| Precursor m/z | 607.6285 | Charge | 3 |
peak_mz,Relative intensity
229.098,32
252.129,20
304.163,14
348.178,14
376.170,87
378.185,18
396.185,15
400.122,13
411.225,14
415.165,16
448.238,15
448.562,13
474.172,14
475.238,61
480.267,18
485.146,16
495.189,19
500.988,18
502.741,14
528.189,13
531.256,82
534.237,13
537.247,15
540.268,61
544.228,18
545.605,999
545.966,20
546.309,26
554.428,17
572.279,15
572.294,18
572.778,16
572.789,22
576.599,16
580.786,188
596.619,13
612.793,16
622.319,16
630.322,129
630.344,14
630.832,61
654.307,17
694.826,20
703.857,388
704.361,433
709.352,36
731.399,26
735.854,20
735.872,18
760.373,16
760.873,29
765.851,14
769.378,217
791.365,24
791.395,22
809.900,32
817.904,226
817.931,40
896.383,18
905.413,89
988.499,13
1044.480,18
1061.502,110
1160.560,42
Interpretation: DAPMFVVGVNHNEYTK 99%
Theoretical neutral mass: 1819.8563 Da; Precursor mass error: +4.0 ppm; Matched intensity: 82%; Cleavages seen: 12 of 15; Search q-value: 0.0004; Neutral mass: 1819.864 Da
Fragment matches: [(411.225, "y3 +YTK"), (540.268, "y4 +E"), (654.307, "y5 +N"), (791.365, "y6 +H"), (396.185, "y6²⁺"), (905.413, "y7 +N"), (502.741, "y8²⁺ +V"), (1061.502, "y9 +G"), (531.256, "y9²⁺"), (1160.560, "y10 +V"), (580.786, "y10²⁺"), (630.322, "y11²⁺ +V"), (703.857, "y12²⁺ +F"), (769.378, "y13²⁺ +M"), (817.904, "y14²⁺ +P"), (545.605, "y14³⁺"), (415.165, "b4"), (760.373, "b7 +FVV"), (1044.480, "y9-NH3"), (572.279, "y10-NH3²⁺"), (760.873, "y13-NH3²⁺"), (544.228, "b5-H2O"), (376.170, "int. PMF"), (378.185, "int. MFV"), (475.238, "int. PMFV"), (572.778, "y10-NH3²⁺ iso1"), (704.361, "y12²⁺ iso1")]

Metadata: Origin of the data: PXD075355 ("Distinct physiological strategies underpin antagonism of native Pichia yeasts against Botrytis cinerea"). The study covers Pichia kudriavzevii and Pichia kluyveri. Conditions of this sample: material: cells from culture; treatment: mono-culture. Proteins were digested with trypsin. Instrument of acquisition: timsTOF Pro.